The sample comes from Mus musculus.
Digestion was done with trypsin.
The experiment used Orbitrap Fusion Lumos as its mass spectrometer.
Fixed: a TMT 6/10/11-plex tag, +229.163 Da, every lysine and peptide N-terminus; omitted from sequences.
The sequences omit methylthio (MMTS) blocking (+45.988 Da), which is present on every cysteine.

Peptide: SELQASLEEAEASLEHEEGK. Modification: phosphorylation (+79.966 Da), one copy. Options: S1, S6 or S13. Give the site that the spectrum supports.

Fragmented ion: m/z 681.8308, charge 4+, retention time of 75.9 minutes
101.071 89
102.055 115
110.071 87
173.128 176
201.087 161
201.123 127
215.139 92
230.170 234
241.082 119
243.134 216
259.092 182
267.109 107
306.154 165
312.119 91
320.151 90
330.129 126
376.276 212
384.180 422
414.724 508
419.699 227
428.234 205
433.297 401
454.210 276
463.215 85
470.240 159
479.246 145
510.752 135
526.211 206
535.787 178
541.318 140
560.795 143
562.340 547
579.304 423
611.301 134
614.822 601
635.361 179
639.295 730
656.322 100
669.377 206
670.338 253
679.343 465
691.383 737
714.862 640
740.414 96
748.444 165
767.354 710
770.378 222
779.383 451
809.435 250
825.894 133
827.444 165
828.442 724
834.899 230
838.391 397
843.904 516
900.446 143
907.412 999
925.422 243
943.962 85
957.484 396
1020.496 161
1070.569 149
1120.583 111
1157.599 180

S1 bears the modification, and the peptide is S[+79.9663]ELQASLEEAEASLEHEEGK. Take b3 at 639.295, b4 at 767.354 and b5 at 838.391: this evidence fits S1 and not S6. A fit to b3 at 639.295, y11^2 at 714.862 and b4 at 767.354 is obtained with S1 and not with S13.

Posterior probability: 99%
What each peak is: Q immonium 101.071, E immonium 102.055, H immonium 110.071, int SL-28 173.128, int EA 201.087, int SL 201.123, int EL-28 215.139, intact tag 230.170, int EE-18 241.082, int EL 243.134, int EE 259.092, int EH 267.109, int EEA-18 312.119, int EEA 330.129, y1 376.276, y5^2 414.724, b2-98 428.234, y2 433.297, y6-18^2 470.240, y6^2 479.246, b2 526.211, y7^2 535.787, b3-98 541.318, y3 562.340, y8^2 579.304, a3 611.301, y9^2 614.822, b3 639.295, b4-98 669.377, y10-18^2 670.338, y10^2 679.343, y4 691.383, y11^2 714.862, b5-98 740.414, b4 767.354, y12-18^2 770.378, y12^2 779.383, b6-98 827.444, y5 828.442, y13-18^2 834.899, b5 838.391, y13^2 843.904, y14^2 900.446, b6-18 907.412, b6 925.422, y15^2 943.962, y6 957.484, b7-18 1020.496, y7 1070.569, y8 1157.599